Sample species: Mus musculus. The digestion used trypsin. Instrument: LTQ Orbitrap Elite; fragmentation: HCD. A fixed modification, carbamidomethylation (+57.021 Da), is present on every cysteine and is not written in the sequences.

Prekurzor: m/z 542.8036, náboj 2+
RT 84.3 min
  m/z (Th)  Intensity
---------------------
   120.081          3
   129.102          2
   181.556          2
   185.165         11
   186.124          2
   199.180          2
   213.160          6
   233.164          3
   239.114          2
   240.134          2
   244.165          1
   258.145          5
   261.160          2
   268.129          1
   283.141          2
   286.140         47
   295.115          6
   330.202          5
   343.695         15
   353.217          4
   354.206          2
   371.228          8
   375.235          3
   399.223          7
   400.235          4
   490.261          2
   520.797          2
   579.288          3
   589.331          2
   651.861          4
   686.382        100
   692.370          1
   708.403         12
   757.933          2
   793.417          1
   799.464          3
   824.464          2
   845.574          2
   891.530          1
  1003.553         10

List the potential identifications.
GDLIPVDSLR
Probability: 99%
Alternatives: n/a

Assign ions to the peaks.
258.145 = a3 | 268.129 = b3-H2O | 286.140 = b3 | 343.695 = y6²⁺ | 371.228 = a4 | 375.235 = y3 | 399.223 = b4 | 400.235 = y7²⁺ | 490.261 = y4 | 589.331 = y5 | 686.382 = y6 | 799.464 = y7

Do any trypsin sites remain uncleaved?
No site was missed.

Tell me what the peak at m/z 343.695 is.
The ion observed at m/z 343.695 is y6²⁺. It represents the last 6 residues (PVDSLR), charge 2+.

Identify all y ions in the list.
y3, y4, y5, y6 and y7.

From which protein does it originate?
Gasdermin-D (Gsdmd, Q9D8T2), residues 21 to 30.